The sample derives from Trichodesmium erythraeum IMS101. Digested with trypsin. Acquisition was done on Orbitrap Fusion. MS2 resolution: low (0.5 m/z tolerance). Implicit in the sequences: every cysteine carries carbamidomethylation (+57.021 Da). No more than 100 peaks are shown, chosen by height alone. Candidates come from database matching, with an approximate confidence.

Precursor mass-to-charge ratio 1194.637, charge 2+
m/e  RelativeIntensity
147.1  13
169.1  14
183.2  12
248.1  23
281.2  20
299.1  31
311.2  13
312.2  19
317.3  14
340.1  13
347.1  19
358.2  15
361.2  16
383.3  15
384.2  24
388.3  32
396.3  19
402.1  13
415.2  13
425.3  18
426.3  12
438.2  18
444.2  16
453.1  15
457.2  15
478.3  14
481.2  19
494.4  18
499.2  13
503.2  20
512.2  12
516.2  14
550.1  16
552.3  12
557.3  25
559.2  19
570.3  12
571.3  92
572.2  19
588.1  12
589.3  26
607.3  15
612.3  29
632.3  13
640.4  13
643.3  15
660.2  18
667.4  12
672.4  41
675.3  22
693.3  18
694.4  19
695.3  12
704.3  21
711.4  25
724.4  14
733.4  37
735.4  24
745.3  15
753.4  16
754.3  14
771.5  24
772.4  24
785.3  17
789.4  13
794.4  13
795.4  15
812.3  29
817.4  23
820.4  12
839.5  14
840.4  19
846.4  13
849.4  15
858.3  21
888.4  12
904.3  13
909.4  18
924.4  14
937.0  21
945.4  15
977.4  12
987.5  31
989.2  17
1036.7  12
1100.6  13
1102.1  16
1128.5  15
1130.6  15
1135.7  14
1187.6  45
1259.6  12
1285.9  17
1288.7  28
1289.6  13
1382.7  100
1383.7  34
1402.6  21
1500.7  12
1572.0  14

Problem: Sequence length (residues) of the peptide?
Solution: 23 residues.

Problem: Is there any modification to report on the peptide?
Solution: Yes, as follows: oxidation on M3.

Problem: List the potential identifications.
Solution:
- KAM[Oxidation]LEDIAVLTGGQVITEDAGLK (prob. 99%)

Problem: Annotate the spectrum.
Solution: y1 +K 147.1; y3 +GL 317.3; y4 +A 388.3; y5 +D 503.2; y6 +E 632.3; y7 +T 733.4; y8 +I 846.4; y9 +V 945.4; y11 +GQ 1130.6; y12 +G 1187.6; y13 +T 1288.7; y15 +VL 1500.7; y16 +A 1572.0; b3 +KAM[Oxidation] 347.1; b5 +LE 589.3; b6 +D 704.3; b7 +I 817.4; b8 +A 888.4; b9 +V 987.5; b10 +L 1100.6; y3-H2O 299.1; b5-H2O 571.3; a7 789.4; y13+i 1289.6

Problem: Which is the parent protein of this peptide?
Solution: Chaperonin GroEL 2 (groEL2, Q10WQ4), residues 285 to 307.

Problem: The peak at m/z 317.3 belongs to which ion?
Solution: At m/z 317.3 the ion is y3, which denotes the last 3 residues (GLK), charge 1+.

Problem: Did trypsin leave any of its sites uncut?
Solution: 1, namely after K1.

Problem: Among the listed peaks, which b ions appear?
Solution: b3, b5, b6, b7, b8, b9 and b10.